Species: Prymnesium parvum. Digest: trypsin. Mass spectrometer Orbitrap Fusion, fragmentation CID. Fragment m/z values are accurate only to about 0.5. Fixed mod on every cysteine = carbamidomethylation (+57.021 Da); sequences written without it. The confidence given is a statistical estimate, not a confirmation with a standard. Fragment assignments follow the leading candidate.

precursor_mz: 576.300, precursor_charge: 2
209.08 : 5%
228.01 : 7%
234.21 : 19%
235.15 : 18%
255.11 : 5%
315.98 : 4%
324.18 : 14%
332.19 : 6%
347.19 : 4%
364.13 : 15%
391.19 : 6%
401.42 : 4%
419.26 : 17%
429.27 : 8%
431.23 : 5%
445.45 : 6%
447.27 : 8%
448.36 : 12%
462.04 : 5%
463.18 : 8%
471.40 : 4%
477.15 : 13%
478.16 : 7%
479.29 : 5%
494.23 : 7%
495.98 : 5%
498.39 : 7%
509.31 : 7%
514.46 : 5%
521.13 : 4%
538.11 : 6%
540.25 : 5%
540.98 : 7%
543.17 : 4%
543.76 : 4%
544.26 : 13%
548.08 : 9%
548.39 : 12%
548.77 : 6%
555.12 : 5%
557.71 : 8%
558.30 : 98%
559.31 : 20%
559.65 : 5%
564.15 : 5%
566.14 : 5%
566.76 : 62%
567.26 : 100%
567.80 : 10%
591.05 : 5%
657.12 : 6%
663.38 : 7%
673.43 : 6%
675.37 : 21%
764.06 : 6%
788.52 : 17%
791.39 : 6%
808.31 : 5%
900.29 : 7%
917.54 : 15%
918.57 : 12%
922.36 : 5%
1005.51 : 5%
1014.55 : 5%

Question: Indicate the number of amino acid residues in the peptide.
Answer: It has 10 residues.

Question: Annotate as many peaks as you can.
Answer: y2+ 234.21; b2+ 235.15; y3+ 347.19; b3+ 364.13; y4-NH3+ 431.23; y4+ 448.36; b4+ 477.15; b5-H2O+ 558.30; parent-H2O++ 567.26; y6+ 675.37; y7+ 788.52; y8+ 917.54; b9+ 1005.51

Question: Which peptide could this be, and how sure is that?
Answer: M[+15.9949]SELVQTISK
ID confidence: 99%

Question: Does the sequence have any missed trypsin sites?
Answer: No.